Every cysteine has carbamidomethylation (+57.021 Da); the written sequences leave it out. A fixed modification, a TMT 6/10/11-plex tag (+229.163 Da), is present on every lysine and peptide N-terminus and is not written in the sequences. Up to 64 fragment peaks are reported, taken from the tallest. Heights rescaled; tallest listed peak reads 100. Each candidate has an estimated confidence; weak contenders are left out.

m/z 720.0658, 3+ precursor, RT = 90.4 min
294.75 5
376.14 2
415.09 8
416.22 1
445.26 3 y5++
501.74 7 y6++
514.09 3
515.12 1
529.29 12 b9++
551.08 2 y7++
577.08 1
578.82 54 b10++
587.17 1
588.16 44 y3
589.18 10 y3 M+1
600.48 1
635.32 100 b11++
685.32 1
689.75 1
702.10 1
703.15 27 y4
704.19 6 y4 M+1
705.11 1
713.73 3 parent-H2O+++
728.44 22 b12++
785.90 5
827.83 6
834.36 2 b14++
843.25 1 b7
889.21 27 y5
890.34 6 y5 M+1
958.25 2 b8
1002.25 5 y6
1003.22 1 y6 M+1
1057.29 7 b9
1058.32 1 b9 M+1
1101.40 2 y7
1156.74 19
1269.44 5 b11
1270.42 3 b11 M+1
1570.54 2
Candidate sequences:
#1 IAVGSDADVVIWDPDK: confident
Molecular formula: C92[13C]8H158N20[15N]2O30; Theoretical neutral mass: 2157.1723 Da; Precursor mass error: +1.5 ppm; Intensity explained: 85%; Protein: Dihydropyrimidinase-related protein 1 (Crmp1, P97427); Precursor neutral mass: 2157.176 Da; Residues whose order the peaks leave open: I1-A7, D15-K16

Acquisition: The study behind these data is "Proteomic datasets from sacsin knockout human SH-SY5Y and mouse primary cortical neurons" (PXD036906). The sample was obtained from Mus musculus. Enzyme: trypsin. Fragmentation method: CID. Low-resolution MS/MS; allow 0.5 m/z on fragment masses.